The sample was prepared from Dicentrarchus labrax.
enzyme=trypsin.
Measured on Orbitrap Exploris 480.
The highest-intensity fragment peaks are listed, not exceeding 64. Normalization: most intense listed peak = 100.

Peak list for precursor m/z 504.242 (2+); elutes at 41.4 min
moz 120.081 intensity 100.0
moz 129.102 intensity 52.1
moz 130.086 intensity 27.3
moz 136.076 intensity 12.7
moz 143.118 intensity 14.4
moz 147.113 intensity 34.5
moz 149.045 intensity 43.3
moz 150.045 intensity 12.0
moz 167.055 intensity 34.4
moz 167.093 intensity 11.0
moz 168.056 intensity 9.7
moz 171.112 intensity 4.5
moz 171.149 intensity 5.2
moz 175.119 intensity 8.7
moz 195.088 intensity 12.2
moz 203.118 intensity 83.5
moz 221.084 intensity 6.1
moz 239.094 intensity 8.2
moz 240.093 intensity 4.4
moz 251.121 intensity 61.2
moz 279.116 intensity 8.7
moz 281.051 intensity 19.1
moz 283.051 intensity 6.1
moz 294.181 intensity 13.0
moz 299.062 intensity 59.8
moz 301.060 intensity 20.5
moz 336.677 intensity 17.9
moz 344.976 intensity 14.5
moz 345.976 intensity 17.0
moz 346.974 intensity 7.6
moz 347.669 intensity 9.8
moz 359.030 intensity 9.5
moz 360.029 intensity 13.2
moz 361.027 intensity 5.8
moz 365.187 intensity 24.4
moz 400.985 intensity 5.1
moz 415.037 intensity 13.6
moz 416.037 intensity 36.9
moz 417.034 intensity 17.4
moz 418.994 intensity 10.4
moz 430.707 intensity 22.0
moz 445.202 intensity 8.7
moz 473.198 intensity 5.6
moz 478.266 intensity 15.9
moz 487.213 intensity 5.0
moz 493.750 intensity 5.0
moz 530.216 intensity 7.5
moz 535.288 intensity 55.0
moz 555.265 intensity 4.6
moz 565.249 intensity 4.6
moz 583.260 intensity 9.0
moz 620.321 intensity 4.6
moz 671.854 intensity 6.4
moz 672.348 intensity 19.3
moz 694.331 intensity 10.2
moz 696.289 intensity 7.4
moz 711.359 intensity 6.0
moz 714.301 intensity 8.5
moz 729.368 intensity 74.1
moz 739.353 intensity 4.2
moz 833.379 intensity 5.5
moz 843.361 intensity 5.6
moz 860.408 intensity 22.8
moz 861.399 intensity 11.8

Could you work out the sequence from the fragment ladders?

For the precursor at m/z 504.242 in charge state 2+, the neutral mass is 1006.469 Da.

y series from the C-terminal end, starting value H2O + H+ (19.018):
y1 147.113: +128.095 = K
y2 294.181: +147.068 = F
y4 478.266: +184.085 = a gap that may be P + S (this step gives no order)
y5 535.288: +57.022 = G
y6 672.348: +137.060 = H
y7 729.368: +57.020 = G
y8 860.408: +131.040 = M
The whole peptide (MH+) lies 147.07 above the last y ion, matching F

b-ion series, N-terminus onward, starting at 1.007 (a proton):
b2 279.116: +278.109 = a gap that may be D + Y, or F + M (this step gives no order)
b4 473.198: +194.082 = a gap that may be G + H (this step gives no order)
b5 530.216: +57.018 = G
b7 714.301: +184.085 = a gap that may be P + S (this step gives no order)
The gap from the last b ion to the whole peptide (MH+, less water) is 275.17, which corresponds to a gap that may be F + K (this step gives no order)

Putting the steps together: FMGHG<184.085>FK. This is not a full sequence.

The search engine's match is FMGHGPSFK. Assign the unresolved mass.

Gap 184.085 -> PS (184.085)
The whole peptide comes to 1006.469 Da, against 1006.469 measured.

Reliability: 0.99
Labelled peaks:
* 120.081 = imm. F
* 729.368 = y7
* 251.121 = a2
* 535.288 = y5
* 129.102 = y1-H2O
* 147.113 = y1
* 130.086 = y1-NH3
* 365.187 = y7++
* 860.408 = y8
* 430.707 = y8++
* 672.348 = y6
* 336.677 = y6++
* 478.266 = y4
* 294.181 = y2
* 195.088 = GH internal
* 167.093 = GH-CO internal
* 445.202 = a4
* 279.116 = b2
* 714.301 = b7
* 530.216 = b5
* 696.289 = b7-H2O
* 711.359 = y7-H2O
* 473.198 = b4
* 843.361 = b8-H2O